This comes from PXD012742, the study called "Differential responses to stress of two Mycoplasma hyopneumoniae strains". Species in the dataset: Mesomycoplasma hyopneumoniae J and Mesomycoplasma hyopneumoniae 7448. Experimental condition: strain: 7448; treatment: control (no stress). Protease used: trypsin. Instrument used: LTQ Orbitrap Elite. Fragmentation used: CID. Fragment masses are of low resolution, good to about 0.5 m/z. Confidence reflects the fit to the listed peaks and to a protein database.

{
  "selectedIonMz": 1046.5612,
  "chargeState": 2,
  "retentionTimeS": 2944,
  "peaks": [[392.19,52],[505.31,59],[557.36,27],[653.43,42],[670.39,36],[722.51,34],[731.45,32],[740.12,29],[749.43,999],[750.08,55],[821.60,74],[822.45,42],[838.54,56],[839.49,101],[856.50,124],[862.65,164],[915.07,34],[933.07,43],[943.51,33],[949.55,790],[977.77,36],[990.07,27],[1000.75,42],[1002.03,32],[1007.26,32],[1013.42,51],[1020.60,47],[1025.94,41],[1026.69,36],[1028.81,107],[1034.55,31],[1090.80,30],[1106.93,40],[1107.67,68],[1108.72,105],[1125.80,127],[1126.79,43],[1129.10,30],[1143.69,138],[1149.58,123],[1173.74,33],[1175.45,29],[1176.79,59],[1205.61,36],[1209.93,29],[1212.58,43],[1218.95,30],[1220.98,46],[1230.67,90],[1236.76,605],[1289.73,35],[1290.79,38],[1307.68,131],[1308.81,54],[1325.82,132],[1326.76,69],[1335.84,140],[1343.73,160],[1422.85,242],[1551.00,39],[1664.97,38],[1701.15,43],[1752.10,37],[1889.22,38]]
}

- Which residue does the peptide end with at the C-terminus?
  K, lysine.

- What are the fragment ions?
  392.19 (y4) | 505.31 (y5 +L) | 749.43 (y7 +PF) | 862.65 (y8 +L) | 949.55 (y9 +S) | 1149.58 (y11 +TV) | 1236.76 (y12 +S) | 1335.84 (y13 +V) | 1422.85 (y14 +S) | 1551.00 (y15 +Q) | 1664.97 (y16 +N) | 933.07 (y18(2+) +LS) | 990.07 (y19(2+) +N) | 670.39 (b6) | 856.50 (b8 +SV) | 943.51 (b9 +S) | 1143.69 (b11 +TV) | 1230.67 (b12 +S) | 1343.73 (b13 +L) | 731.45 (y7-H2O) | 653.43 (b6-NH3) | 838.54 (b8-H2O) | 839.49 (b8-NH3) | 1026.69 (b10-H2O) | 1212.58 (b12-H2O) | 1325.82 (b13-H2O)

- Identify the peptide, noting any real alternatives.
  INLSNQSVSTVSLPFLGMGK [0.99]

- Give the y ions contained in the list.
  y4, y5, y7, y8, y9, y11, y12, y13, y14, y15, y16, y18 and y19.

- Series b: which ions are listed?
  b6, b8, b9, b11, b12 and b13.